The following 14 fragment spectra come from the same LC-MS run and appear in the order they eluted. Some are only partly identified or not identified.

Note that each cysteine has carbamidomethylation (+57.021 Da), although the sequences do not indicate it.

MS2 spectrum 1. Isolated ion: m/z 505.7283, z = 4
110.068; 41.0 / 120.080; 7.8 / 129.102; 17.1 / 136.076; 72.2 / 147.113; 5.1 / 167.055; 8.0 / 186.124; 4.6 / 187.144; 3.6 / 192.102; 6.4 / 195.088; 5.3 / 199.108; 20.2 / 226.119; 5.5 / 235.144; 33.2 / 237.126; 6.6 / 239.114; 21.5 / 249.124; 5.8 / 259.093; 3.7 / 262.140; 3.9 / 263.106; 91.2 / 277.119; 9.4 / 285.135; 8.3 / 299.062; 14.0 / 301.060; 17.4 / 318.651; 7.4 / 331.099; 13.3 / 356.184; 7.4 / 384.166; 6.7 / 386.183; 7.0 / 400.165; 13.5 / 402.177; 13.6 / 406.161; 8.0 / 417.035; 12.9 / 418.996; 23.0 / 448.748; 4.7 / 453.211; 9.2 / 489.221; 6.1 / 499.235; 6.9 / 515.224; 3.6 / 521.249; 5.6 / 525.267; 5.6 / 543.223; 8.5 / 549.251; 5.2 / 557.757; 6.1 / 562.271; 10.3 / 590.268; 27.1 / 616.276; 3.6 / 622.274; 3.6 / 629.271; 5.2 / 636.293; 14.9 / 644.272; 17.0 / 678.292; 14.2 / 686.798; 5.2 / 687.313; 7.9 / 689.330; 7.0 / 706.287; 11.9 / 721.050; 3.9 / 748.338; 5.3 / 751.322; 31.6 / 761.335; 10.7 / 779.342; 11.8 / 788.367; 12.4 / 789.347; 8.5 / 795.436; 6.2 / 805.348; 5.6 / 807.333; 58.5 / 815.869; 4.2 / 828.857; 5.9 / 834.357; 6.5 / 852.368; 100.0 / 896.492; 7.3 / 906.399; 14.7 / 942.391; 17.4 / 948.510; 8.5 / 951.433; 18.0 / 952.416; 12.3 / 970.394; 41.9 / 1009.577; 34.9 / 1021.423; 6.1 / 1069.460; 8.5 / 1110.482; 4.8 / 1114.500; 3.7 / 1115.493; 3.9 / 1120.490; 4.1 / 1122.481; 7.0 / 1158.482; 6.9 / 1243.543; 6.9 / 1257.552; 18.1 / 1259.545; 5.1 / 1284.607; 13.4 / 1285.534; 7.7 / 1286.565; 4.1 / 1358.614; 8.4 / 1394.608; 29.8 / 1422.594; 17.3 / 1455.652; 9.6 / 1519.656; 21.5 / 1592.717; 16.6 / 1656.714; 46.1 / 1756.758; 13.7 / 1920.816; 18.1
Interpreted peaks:
ion	m/z
y2	263.106
y3	400.165
y4	499.235
y5	636.293
y5(2+)	318.651
y6	751.322
y7	852.368
y8	951.433
y9	1114.500
y9(2+)	557.757
y10	1243.543
y10(2+)	622.274
y11(2+)	686.798
y12	1519.656
y13	1656.714
y13(2+)	828.857
y15	1920.816
b7	906.399
b8	1069.460
b12(2+)	761.335
y2-CH4SO	199.108
y7-CH4SO	788.367
y7-H2O	834.357
y12-CH4SO	1455.652
y13-CH4SO	1592.717
a2	235.144
int. YTH-H2O	384.166
int. THF	386.183
int. YTH	402.177
int. FEE	406.161
int. VTDH	453.211
int. DHVH	489.221
int. THFE	515.224
int. HFEE	543.223
Imm-F	120.080
Imm-Y	136.076
Leading candidate: VYTHFEEYVTDHVHPM[Oxidation] (0.95)

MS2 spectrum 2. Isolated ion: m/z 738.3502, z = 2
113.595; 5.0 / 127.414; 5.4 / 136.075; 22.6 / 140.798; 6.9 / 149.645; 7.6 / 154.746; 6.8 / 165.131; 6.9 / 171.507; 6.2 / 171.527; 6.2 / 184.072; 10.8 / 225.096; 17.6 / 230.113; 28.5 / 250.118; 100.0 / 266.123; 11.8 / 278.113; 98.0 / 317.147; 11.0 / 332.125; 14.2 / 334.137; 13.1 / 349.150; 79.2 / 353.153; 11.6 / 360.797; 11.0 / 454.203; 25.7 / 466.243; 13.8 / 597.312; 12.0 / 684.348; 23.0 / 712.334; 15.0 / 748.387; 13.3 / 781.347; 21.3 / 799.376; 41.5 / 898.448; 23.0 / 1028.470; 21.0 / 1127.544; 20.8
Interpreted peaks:
ion	m/z
y2	230.113
y3	317.147
y4	454.203
y9	1028.470
y10	1127.544
b2	278.113
b3	349.150
b7	781.347
b3-NH3	332.125
a2	250.118
int. HS	225.096
int. QH	266.123
int. DFA	334.137
int. QHS	353.153
int. IQHS	466.243
Imm-Y	136.075
Leading candidate: NYAVDFAIQHSPN (0.99)

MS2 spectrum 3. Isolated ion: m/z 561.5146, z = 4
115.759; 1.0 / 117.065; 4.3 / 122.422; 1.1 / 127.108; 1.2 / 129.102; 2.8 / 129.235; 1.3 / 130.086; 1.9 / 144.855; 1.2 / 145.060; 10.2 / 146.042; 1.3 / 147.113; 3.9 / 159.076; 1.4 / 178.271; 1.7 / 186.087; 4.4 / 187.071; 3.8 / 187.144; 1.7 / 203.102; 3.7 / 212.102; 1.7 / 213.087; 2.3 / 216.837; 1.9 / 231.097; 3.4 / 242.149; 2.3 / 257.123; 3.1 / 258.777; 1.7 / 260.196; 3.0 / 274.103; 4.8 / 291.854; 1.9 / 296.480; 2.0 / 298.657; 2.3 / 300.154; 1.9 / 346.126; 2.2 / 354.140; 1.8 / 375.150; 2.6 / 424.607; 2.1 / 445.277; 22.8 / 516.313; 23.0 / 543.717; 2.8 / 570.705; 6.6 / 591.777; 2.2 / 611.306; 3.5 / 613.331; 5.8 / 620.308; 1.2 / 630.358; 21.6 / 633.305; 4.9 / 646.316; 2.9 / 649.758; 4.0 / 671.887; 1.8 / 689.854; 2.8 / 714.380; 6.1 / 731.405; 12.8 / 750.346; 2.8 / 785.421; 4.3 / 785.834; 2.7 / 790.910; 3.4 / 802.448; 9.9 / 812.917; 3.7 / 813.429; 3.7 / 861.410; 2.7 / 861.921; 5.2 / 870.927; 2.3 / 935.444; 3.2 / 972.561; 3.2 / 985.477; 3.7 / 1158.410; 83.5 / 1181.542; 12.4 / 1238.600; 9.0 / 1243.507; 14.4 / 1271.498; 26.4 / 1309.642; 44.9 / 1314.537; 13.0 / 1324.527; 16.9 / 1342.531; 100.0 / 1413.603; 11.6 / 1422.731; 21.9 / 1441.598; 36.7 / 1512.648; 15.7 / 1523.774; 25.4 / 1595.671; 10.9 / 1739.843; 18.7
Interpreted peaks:
ion	m/z
y1	147.113
y2	260.196
y4	445.277
y5	516.313
y6	630.358
y7	731.405
y8	802.448
y12	1238.600
y13	1309.642
y14	1422.731
y15	1523.774
y16(2+)	812.917
y17	1739.843
y19(2+)	985.477
b2	145.060
b3	274.103
b4	375.150
b11	1158.410
b12	1271.498
b13	1342.531
b14	1441.598
b15	1512.648
y1-H2O	129.102
y1-NH3	130.086
y6-NH3	613.331
y7-NH3	714.380
y8-NH3	785.421
y13-H2O(2+)	646.316
y17-NH3(2+)	861.921
b13-H2O	1324.527
b16-H2O	1595.671
a2	117.065
a12	1243.507
a13	1314.537
a14	1413.603
int. GE-CO	159.076
int. NA	186.087
int. GE	187.071
int. TT	203.102
int. ET-H2O	213.087
int. ET	231.097
int. QI	242.149
int. AGQ	257.123
int. TED	346.126
Leading candidate: SGETEDTTIADIAVATNAGQIK + a calcium ion in place of two protons (+37.947 Da) (site open) (0.90)

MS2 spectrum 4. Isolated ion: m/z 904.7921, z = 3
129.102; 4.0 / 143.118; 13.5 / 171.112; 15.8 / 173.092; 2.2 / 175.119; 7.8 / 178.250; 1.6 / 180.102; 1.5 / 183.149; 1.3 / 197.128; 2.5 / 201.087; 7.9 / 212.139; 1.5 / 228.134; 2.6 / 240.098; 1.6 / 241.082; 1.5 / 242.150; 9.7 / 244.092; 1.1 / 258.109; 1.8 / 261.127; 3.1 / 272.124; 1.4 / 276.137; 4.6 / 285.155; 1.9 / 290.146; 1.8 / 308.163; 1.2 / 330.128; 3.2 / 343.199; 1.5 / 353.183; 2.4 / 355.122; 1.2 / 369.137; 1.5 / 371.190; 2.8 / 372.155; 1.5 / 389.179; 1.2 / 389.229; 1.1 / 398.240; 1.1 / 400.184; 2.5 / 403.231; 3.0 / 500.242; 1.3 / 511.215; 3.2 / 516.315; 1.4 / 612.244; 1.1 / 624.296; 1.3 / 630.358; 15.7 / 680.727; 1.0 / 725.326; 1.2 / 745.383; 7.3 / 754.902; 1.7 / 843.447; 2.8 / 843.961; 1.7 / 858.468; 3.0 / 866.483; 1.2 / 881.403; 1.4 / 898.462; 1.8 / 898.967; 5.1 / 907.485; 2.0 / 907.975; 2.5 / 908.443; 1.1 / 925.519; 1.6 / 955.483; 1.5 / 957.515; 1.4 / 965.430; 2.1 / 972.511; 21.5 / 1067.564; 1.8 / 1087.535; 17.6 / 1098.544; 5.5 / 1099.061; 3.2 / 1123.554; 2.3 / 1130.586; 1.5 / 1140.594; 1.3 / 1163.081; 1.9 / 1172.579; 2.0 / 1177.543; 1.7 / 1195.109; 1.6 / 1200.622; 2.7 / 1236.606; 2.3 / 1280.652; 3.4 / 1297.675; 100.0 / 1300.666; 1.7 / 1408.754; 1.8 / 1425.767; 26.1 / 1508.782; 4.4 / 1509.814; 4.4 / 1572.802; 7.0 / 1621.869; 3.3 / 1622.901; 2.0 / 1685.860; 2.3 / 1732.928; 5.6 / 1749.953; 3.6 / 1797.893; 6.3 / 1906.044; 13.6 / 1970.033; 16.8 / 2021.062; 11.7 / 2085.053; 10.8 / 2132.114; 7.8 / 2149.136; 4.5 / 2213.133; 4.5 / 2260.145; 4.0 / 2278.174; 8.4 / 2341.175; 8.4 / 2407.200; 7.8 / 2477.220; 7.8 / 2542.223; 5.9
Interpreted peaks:
ion	m/z
y1	175.119
y2	290.146
y3	403.231
y4	516.315
y5	630.358
y6	745.383
y7	858.468
y8	972.511
y9	1087.535
y10	1200.622
y11	1297.675
y12	1425.767
y13	1572.802
y14(2+)	843.447
y15(2+)	907.485
y17	1970.033
y18	2085.053
y19	2213.133
y22	2542.223
b2	171.112
b3	242.150
b4	371.190
y8-NH3	955.483
y11-NH3	1280.652
y12-NH3	1408.754
y15-CH4SO	1749.953
y15-H2O(2+)	898.462
y15-NH3(2+)	898.967
y17-CH4SO	1906.044
y18-CH4SO	2021.062
y19-CH4SO	2149.136
y19-NH3(2+)	1098.544
y20-CH4SO	2278.174
y20-NH3(2+)	1163.081
y21-CH4SO	2407.200
b4-H2O	353.183
b9-H2O	881.403
a2	143.118
a4	343.199
int. AE-CO	173.092
int. AE	201.087
int. VQ	228.134
int. EQ-H2O	240.098
int. QN[Deamidated]	244.092
int. EQ	258.109
int. LM[Oxidation]	261.127
int. N[Deamidated]GV	272.124
int. M[Oxidation]K	276.137
int. GVQ	285.155
int. AEE	330.128
int. GVQL	398.240
int. QN[Deamidated]GV	400.184
Leading candidate: GLAEEQN[Deamidated]GVQLM[Oxidation]KPIDNLDNLLDR (0.85); or GLAEEQNGVQ[Deamidated]LM[Oxidation]KPIDNLDNLLDR (0.05); or GLAEEQNGVQLM[Oxidation]KPIDNLDNLLDR via the M+1 peak (0.05)

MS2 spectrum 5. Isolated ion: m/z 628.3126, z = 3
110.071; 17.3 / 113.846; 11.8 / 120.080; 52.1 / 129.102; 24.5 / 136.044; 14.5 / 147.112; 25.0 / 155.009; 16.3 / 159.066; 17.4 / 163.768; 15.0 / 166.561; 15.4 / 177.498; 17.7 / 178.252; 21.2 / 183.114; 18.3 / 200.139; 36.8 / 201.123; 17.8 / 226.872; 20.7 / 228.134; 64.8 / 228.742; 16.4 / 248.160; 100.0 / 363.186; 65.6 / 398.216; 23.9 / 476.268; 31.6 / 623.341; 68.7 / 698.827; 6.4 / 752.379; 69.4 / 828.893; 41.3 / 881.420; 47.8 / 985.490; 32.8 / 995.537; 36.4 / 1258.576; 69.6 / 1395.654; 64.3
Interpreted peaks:
ion	m/z
y1	147.112
y2	248.160
y3	363.186
y4	476.268
y5	623.341
y6	752.379
y7	881.420
y10	1258.576
y11	1395.654
b2	228.134
y1-H2O	129.102
a2	200.139
int. IFH	398.216
Imm-H	110.071
Imm-F	120.080
Leading candidate: LNIFHYDVEEFLDTK (0.99)

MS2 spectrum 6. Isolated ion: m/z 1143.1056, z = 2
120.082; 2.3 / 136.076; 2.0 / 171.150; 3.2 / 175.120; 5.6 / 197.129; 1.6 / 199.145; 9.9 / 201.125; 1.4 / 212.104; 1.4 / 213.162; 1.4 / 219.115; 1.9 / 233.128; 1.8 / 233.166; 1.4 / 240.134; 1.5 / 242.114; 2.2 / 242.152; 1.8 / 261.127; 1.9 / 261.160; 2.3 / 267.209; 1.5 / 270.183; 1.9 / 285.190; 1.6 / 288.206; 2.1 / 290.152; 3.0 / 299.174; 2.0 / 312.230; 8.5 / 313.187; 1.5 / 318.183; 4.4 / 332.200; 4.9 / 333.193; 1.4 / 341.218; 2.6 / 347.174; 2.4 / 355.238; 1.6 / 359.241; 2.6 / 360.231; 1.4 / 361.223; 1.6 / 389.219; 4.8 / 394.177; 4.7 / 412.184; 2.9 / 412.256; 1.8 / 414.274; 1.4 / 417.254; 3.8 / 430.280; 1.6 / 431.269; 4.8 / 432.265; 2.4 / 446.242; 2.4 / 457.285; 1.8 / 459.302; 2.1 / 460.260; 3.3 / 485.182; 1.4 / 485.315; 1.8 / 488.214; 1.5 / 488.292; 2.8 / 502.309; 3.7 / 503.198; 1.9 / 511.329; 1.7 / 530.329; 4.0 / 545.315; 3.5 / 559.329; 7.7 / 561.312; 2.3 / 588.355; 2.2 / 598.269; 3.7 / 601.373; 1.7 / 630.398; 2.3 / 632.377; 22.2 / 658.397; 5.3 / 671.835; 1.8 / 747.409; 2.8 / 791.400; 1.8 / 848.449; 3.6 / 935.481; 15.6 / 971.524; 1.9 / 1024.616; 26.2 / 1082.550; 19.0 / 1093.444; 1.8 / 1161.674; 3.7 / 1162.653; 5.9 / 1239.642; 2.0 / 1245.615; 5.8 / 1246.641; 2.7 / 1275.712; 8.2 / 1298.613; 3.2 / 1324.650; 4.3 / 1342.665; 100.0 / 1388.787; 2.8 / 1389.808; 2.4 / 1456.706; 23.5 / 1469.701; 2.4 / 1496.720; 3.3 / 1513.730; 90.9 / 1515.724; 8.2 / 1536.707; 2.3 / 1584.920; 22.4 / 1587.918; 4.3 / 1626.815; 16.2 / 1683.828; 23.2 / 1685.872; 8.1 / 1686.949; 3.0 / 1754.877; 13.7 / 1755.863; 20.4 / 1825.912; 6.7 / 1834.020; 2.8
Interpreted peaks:
ion	m/z
y1	175.120
y2	288.206
y3	359.241
y4	430.280
y6	632.377
y7	747.409
y8	848.449
y9	935.481
y10	1082.550
y11	1245.615
y12	1342.665
y12(2+)	671.835
y13	1456.706
y14	1513.730
y15	1626.815
y16	1683.828
y17	1754.877
y18	1825.912
b2	199.145
b3	312.230
b4	459.302
b5	530.329
b6	601.373
b7	658.397
y12-H2O	1324.650
y14-NH3	1496.720
a2	171.150
a7	630.398
int. NP	212.104
int. VI	213.162
int. FA	219.115
int. IF-CO	233.166
int. AGI	242.152
int. IF	261.160
int. FAA	290.152
int. AGIG	299.174
int. AAGI	313.187
int. IFA	332.200
int. FAAG	347.174
int. VIF	360.231
int. VIFA	431.269
Imm-F	120.082
Imm-Y	136.076
Leading candidate: VVIFAAGIGNPYFSTDTTAALR via the M+1 peak (0.99)

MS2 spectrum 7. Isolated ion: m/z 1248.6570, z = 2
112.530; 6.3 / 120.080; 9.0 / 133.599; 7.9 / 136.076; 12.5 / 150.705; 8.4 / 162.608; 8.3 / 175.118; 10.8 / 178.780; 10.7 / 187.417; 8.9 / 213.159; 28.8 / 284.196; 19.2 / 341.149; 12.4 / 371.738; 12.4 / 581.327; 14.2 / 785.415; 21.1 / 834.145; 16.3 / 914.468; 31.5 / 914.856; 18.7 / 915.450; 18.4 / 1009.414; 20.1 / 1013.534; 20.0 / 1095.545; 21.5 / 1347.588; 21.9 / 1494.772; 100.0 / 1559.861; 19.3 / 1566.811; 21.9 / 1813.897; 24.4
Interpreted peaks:
ion	m/z
y6	785.415
y7	914.468
y8	1013.534
y13	1494.772
b2	213.159
b3	284.196
int. PGDLVV	581.327
Imm-F	120.080
Imm-Y	136.076
Leading candidate: VIAIDGFGASAPGDLVVEK[Acetyl]YGFTK (0.40)

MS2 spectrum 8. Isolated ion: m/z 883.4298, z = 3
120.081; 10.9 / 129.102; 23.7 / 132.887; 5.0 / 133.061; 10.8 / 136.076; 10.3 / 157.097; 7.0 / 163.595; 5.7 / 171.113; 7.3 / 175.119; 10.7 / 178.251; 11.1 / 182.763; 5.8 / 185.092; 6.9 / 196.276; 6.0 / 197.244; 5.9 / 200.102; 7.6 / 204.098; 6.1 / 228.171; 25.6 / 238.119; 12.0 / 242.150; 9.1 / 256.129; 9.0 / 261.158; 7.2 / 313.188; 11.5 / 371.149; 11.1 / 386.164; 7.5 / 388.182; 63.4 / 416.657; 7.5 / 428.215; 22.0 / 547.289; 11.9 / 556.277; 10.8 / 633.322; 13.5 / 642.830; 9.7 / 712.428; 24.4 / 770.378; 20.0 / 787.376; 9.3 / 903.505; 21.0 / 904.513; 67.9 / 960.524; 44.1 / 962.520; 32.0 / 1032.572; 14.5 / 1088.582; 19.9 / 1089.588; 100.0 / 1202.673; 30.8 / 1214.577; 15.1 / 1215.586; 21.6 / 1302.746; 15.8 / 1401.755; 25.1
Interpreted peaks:
ion	m/z
y1	133.061
y2	204.098
y4	388.182
b2	200.102
b3	313.188
b4	428.215
b6	556.277
b8	770.378
y4-NH3	371.149
Leading candidate: QAIDAGVDIIDTAVASM[Oxidation]SGLTSQPSAN (0.90)

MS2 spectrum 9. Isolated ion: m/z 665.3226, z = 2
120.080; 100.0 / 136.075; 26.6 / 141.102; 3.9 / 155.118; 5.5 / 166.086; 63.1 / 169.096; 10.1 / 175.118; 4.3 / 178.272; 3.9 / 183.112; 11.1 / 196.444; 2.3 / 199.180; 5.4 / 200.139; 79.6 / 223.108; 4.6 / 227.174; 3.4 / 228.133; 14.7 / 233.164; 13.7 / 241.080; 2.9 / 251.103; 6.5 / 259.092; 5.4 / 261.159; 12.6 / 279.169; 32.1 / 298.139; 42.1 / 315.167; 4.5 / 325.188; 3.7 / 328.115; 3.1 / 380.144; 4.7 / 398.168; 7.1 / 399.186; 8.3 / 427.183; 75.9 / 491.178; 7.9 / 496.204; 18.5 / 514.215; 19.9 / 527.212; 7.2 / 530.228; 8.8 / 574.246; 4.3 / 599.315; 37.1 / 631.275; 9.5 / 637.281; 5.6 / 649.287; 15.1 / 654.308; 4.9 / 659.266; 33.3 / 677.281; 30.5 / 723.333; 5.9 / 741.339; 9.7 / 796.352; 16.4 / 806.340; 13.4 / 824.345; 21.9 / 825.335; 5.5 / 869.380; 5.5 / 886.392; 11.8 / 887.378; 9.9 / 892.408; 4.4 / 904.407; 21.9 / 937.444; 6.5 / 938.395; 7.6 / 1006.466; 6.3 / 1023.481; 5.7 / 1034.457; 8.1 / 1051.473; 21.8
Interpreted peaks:
ion	m/z
y1	166.086
y2	279.169
b2	228.133
b3	325.188
b6	654.308
b7	741.339
b8	904.407
b9	1051.473
y2-H2O	261.159
b6-NH3	637.281
b7-H2O	723.333
b8-H2O	886.392
b8-NH3	887.378
a2	200.139
a9	1023.481
int. PA-CO	141.102
int. PA	169.096
int. SY-CO	223.108
int. EE-H2O	241.080
int. SY	251.103
int. EE	259.092
int. PAE	298.139
int. ESY	380.144
int. SYF	398.168
int. PAEE	427.183
int. PAEES	514.215
int. ESYF	527.212
Imm-F	120.080
Imm-Y	136.075
Leading candidate: NLPAEESYFLF (0.99)

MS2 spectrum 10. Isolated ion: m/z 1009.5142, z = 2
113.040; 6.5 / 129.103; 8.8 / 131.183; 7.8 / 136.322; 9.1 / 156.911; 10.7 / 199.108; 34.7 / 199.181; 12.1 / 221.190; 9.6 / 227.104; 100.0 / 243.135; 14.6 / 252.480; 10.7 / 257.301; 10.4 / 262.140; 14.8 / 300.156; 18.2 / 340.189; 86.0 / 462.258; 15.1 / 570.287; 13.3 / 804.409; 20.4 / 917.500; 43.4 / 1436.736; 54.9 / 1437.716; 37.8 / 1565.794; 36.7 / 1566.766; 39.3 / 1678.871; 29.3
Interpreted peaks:
ion	m/z
y2	262.140
y4	462.258
y7	804.409
y8	917.500
y13	1436.736
y14	1565.794
y15	1678.871
b2	227.104
b3	340.189
y1-H2O	129.103
a2	199.108
int. EI	243.135
int. IEG	300.156
Leading candidate: PEIIEGEFSVLDQVSIDK (0.90)

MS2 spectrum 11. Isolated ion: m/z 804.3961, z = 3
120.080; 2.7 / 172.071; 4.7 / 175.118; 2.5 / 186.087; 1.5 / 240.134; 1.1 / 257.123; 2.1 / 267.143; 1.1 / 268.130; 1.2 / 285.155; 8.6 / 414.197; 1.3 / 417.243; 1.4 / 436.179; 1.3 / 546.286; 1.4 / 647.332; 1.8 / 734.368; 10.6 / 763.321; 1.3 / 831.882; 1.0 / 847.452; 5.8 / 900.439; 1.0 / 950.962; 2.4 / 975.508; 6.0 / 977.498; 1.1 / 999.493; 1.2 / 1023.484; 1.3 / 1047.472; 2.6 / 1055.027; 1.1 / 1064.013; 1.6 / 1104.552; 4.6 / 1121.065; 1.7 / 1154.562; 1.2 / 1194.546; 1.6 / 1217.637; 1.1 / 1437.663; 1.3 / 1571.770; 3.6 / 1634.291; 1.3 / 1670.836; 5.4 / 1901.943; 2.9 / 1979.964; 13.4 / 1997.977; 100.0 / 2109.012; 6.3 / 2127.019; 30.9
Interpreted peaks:
ion	m/z
y1	175.118
y3	417.243
y4	546.286
y5	647.332
y6	734.368
y7	847.452
y8	975.508
y9	1104.552
y10	1217.637
y15(2+)	900.439
y16(2+)	950.962
y17	1997.977
y17(2+)	999.493
y18	2127.019
y18(2+)	1064.013
b2	172.071
b3	285.155
b4	414.197
b7	763.321
b10	1047.472
b11	1194.546
y17-H2O	1979.964
y18-H2O	2109.012
b3-H2O	267.143
b3-NH3	268.130
int. AN	186.087
int. E[Cation:Na]VAN	436.179
Imm-F	120.080
Leading candidate: NGLEPTEVANFLEQLSTEIER + a sodium ion in place of a proton (+21.982 Da) (site open) (0.90)

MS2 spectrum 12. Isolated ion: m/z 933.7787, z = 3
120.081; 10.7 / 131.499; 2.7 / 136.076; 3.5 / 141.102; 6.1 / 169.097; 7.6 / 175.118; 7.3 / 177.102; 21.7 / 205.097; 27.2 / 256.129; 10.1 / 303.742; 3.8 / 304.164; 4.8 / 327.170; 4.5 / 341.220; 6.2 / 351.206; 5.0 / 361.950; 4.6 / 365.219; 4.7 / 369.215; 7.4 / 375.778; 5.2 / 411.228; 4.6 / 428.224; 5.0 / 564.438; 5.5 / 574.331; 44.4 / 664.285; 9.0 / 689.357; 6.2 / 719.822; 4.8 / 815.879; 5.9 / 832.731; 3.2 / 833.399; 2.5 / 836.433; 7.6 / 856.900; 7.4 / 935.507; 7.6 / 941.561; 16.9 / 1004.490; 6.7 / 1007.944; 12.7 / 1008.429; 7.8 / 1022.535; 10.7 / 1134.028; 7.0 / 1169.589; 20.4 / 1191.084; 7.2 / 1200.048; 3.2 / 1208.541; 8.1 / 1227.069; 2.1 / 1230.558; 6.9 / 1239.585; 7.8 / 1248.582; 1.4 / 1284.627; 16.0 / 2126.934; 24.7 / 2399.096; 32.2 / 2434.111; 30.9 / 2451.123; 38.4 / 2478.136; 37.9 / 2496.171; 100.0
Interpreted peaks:
ion	m/z
y1	175.118
y5	574.331
y6	689.357
y7	836.433
y8	935.507
y9	1022.535
y10	1169.589
y11	1284.627
y17(2+)	1007.944
y21	2399.096
y21(2+)	1200.048
y22	2496.171
y22(2+)	1248.582
b2	205.097
b3	304.164
y22-H2O	2478.136
y22-H2O(2+)	1239.585
a2	177.102
int. PA-CO	141.102
int. PA	169.097
int. PAS	256.129
int. PASL	369.215
Imm-F	120.081
Leading candidate: GFVPASLISTDFIEDFSVFDGQTIR with a calcium ion in place of two protons (+37.947 Da) (unlocalised) (0.90)

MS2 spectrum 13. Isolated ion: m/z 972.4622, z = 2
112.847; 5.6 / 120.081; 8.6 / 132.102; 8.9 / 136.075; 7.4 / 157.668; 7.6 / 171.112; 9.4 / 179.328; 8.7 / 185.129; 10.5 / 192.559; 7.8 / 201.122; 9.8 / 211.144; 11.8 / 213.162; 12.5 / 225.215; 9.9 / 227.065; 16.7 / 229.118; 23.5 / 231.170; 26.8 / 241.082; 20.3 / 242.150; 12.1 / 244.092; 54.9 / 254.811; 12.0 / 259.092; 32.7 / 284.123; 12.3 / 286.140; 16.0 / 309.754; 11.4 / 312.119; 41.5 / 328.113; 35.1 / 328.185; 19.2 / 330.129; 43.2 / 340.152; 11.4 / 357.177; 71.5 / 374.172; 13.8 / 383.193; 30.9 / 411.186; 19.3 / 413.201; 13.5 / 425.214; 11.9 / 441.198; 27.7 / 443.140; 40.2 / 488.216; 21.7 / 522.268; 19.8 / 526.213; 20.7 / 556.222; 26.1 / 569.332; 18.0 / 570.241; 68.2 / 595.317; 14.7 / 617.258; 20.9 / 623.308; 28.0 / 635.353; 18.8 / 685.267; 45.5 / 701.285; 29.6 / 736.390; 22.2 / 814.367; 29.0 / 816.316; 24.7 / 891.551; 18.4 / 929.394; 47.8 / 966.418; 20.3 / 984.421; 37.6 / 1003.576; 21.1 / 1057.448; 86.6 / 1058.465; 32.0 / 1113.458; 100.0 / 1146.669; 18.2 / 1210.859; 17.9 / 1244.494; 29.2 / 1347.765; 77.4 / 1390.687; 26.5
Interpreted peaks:
ion	m/z
y1	132.102
y2	231.170
b2	259.092
b3	330.129
b9	984.421
b10	1113.458
b11	1244.494
y5-H2O	569.332
b2-H2O	241.082
b3-H2O	312.119
b4-H2O	411.186
b5-H2O	526.213
int. AVD	286.140
int. DPD	328.113
int. DLV	328.185
int. LQD	357.177
int. IEM	374.172
int. AVDP	383.193
int. PDDI	441.198
int. DPDD	443.140
int. MLQD	488.216
int. PDDIE	570.241
int. PDDIEM	701.285
Leading candidate: EEAVDPDDIEMLQDLVL (0.90)

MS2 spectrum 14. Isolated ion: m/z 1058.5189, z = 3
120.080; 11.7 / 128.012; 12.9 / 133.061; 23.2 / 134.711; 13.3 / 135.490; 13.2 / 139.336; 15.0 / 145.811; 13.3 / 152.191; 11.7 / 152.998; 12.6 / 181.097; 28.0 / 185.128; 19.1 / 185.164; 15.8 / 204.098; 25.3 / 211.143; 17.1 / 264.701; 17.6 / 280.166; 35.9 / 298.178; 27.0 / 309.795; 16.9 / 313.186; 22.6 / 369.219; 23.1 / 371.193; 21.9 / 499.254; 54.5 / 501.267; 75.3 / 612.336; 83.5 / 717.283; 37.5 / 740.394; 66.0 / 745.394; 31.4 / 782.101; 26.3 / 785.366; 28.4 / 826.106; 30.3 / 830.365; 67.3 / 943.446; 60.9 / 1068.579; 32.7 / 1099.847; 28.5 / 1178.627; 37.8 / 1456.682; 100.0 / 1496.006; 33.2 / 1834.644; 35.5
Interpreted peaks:
ion	m/z
y1	133.061
y2	204.098
y5	501.267
y7	745.394
b2	185.128
b4	371.193
b6	499.254
b7	612.336
b8	740.394
b14	1456.682
int. PTV-H2O	280.166
int. PTV	298.178
Imm-F	120.080
Leading candidate: AIADAGIQPEDIDM[Oxidation]IIVATATGDMPFPTVAN (0.80); or AIADAGIQPEDIDMIIVATATGDM[Oxidation]PFPTVAN (0.10)
The site of the modification is ambiguous.

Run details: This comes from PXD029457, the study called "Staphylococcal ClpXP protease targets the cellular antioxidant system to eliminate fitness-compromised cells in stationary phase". Taxon: Staphylococcus aureus. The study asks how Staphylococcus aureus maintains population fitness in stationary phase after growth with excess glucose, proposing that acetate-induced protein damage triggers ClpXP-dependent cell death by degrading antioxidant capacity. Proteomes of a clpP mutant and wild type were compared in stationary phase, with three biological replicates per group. Enzyme: trypsin. Analysis was carried out on Orbitrap Fusion Lumos.